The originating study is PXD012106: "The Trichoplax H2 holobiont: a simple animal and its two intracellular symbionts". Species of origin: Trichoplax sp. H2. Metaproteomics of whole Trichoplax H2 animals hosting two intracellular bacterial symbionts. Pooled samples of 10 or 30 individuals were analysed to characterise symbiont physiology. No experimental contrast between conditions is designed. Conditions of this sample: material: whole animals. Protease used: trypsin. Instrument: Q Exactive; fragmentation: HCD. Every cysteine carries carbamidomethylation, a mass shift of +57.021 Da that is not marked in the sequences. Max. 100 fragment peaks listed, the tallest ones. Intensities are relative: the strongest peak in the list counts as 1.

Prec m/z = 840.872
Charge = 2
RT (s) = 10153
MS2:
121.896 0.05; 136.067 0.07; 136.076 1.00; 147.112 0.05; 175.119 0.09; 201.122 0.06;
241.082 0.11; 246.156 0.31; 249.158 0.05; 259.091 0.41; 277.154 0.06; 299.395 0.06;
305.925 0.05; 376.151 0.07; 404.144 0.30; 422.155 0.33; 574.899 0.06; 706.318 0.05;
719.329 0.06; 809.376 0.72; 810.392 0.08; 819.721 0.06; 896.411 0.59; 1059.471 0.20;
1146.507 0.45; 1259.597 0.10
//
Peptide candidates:
  EEYLSYSPSYTDAR: high, 99%
Modified residues: none; Elemental formula: C74H105N17O28; Explained intensity: 88%; Backbone bonds with an ion: 8 of 13; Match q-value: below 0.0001; Precursor neutral mass: 1679.729 Da
Ion assignments: 136.076 = Imm-Y; 175.119 = y1; 201.122 = internal-LS; 241.082 = b2-H2O; 246.156 = y2; 249.158 = internal-YL-CO; 259.091 = b2; 277.154 = internal-YL; 404.144 = b3-H2O; 422.155 = b3; 809.376 = y7; 896.411 = y8; 1059.471 = y9; 1146.507 = y10; 1259.597 = y11